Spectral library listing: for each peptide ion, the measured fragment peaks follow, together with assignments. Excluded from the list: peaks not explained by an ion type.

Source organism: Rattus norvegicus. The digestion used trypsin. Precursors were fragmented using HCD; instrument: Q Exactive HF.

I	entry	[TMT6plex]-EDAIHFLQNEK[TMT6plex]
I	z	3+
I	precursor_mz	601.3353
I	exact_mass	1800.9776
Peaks
101.071, 38 imm Q
110.072, 999 imm H
120.081, 190 imm F
230.171, 260 cleaved tag
285.135, 44 int(HF)
376.276, 349 y1
398.214, 782 b5++
471.749, 243 b6++
474.242, 83 b2
505.320, 146 y2
528.293, 69 b7++
545.278, 210 b3
572.821, 30 y7++
592.321, 49 b8++
595.657, 42 prec-NH3+++
619.363, 296 y3
630.368, 80 a4
658.362, 695 b4
729.410, 66 y4-H2O
730.397, 131 y4-NH3
747.421, 291 y4
767.426, 30 a5
795.422, 138 b5
860.505, 280 y5
1007.576, 81 y6
Reliability: 99%

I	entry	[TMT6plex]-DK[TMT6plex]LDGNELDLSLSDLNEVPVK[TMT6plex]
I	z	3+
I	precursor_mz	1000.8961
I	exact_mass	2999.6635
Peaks
230.171, 46 cleaved tag
244.093, 25 int(NE)
286.702, 32 y3++
343.161, 19 int(DLN)
345.197, 48 b1
357.178, 13 int(NEL)
376.276, 159 y1
465.788, 131 b4++
475.345, 29 y2
572.398, 999 y3
615.841, 67 b7++
671.467, 169 y4
729.897, 337 b9++
782.497, 18 y5-H2O
786.439, 161 b10++
800.509, 84 y5
815.535, 23 b3
820.950, 121 b11-H2O++
829.956, 175 b11++
877.492, 112 b12-H2O++
886.498, 63 b12++
914.552, 135 y6
921.007, 28 b13-H2O++
930.014, 57 b13++
978.523, 49 b14-H2O++
987.528, 268 b14++
994.898, 23 prec-H2O+++
995.224, 60 prec-NH3+++
1027.640, 56 y7
1044.069, 75 b15++
1092.582, 19 b16-NH3++
1101.093, 70 b16++
1142.663, 47 y8
1156.610, 21 b17-H2O++
1157.101, 34 b17-NH3++
1165.620, 167 b17++
1206.641, 32 b18-NH3++
1215.152, 80 b18++
1229.694, 92 y9
1342.777, 25 y10
1343.770, 33 b8
1429.809, 31 y11
1458.778, 39 b9
1571.870, 25 b10
1658.912, 24 b11
Reliability: 99%

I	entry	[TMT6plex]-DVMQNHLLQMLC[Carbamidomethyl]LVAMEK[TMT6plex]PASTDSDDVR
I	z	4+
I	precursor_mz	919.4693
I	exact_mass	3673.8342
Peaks
110.072, 312 imm H
175.119, 170 y1
230.170, 164 cleaved tag
274.187, 944 y2
389.214, 106 y3
477.738, 999 b6++
534.281, 707 b7++
590.821, 413 b8++
646.336, 76 b9-NH3++
654.852, 679 b9++
703.369, 89 b4
710.369, 94 y11++
720.374, 408 b10++
774.892, 67 y12++
776.915, 238 b11++
817.410, 359 b5
840.410, 74 y13++
856.934, 175 b12++
875.931, 300 y14++
913.470, 129 b13++
925.461, 226 y15++
954.466, 146 b6
963.000, 68 b14++
963.506, 98 b14++ M+1
982.008, 206 y16++
998.524, 67 b15++
999.030, 106 b15++ M+1
1062.027, 425 y17++
1067.551, 65 b7
1118.565, 337 y18++
1180.629, 84 b8
1184.093, 223 y19++
1239.598, 120 y20-NH3++
1248.118, 270 y20++
1304.648, 251 y21++
Reliability: 99%